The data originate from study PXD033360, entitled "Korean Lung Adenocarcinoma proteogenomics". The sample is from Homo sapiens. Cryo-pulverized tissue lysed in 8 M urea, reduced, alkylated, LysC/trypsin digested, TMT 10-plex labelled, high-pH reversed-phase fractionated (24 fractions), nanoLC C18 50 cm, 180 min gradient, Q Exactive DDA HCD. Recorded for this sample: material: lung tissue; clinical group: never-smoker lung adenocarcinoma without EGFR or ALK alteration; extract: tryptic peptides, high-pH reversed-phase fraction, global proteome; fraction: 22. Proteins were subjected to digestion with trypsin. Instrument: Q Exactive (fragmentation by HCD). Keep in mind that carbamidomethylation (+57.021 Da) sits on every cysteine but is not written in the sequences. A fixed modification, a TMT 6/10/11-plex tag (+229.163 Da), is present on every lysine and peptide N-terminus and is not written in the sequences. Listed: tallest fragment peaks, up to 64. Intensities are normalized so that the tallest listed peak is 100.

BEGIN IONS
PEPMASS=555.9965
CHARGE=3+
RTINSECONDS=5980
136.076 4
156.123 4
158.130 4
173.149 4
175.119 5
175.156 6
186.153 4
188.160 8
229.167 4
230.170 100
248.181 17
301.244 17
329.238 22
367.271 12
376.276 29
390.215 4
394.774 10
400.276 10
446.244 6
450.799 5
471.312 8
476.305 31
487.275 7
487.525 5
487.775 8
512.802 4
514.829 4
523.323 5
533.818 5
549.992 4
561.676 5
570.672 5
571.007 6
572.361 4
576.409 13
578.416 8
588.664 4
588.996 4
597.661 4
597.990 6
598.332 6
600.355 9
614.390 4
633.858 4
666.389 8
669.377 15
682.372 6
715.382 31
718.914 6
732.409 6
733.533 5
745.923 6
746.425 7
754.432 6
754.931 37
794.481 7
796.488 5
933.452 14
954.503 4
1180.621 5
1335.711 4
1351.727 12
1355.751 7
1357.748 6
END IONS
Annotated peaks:
376.276: y(1) +K
733.533: y(2) +K
367.271: y(2)++
476.305: y(3)++ +W(+31.99)
533.818: y(4)++ +D
633.858: y(6)++ +AE
669.377: y(7)++ +A
329.238: b(1) +V
400.276: b(2) +A
471.312: b(3) +A
600.355: b(4) +E
715.382: b(5) +D
933.452: b(6) +W(+31.99)
301.244: a(1)
572.361: a(4)
549.992: prec-H2O+++
230.170: intact tag
Plausible peptides:
  VAAEDW(+31.99)KK (90%)
Molecular formula: C67[13C]12H127N14[15N]3O21
Mass error: -1.8 ppm
Precursor neutral mass: 1664.968 Da
Stretches of unproven order: none